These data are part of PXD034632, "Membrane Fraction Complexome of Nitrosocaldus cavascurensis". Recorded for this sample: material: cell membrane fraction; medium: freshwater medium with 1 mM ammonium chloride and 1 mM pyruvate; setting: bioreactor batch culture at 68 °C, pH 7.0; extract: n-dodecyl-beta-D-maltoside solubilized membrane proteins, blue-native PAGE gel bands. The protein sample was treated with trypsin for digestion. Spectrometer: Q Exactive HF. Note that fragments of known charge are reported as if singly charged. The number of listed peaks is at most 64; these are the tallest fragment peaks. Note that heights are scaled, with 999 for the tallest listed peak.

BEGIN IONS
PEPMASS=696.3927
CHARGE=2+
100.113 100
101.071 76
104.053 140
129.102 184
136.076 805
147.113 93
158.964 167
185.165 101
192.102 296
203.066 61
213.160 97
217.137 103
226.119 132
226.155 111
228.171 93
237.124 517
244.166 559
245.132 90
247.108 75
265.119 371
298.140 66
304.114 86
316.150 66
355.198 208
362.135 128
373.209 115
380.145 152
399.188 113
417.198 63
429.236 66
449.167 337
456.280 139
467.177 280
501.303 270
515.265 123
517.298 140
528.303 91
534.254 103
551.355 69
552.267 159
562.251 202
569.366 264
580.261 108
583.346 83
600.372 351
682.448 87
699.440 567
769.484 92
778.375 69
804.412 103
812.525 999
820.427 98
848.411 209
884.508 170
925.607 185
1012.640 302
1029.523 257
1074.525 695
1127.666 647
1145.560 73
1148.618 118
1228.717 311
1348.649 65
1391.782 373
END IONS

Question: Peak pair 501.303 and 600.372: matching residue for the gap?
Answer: Taking the difference yields 99.069, in agreement with valine (V), residue mass 99.068.

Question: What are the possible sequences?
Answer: YTDSIIVVKEPK
Estimated probability: 0.99
Other contenders: none close

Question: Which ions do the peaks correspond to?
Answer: 129.10 [y1-18], 136.08 [imm(Y)], 147.11 [y1], 185.17 [int(IV-28)], 203.07 [int(DS)], 213.16 [int(IV)], 226.16 [y2-18], 228.17 [int(VK)], 237.12 [a2], 244.17 [y2], 247.11 [b2-18], 265.12 [b2], 298.14 [int(DSI-18)], 304.11 [int(TDS)], 316.15 [int(DSI)], 355.20 [y3-18], 362.14 [b3-18], 373.21 [y3], 380.15 [b3], 417.20 [int(TDSI)], 429.24 [int(DSII)], 449.17 [b4-18], 456.28 [int(VVKE)], 467.18 [b4], 501.30 [y4], 552.27 [a5], 562.25 [b5-18], 580.26 [b5], 583.35 [y5-17], 600.37 [y5], 699.44 [y6], 812.53 [y7], 925.61 [y8], 1012.64 [y9], 1127.67 [y10], 1148.62 [b10], 1228.72 [y11], 1391.78 [p]

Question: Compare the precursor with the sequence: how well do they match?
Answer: With a calculated m/z of 696.3927, the error comes to 0.0 ppm.

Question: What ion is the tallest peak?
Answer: The ion observed at m/z 812.525 is y7. It represents the last 7 residues (IVVKEPK), charge 1+.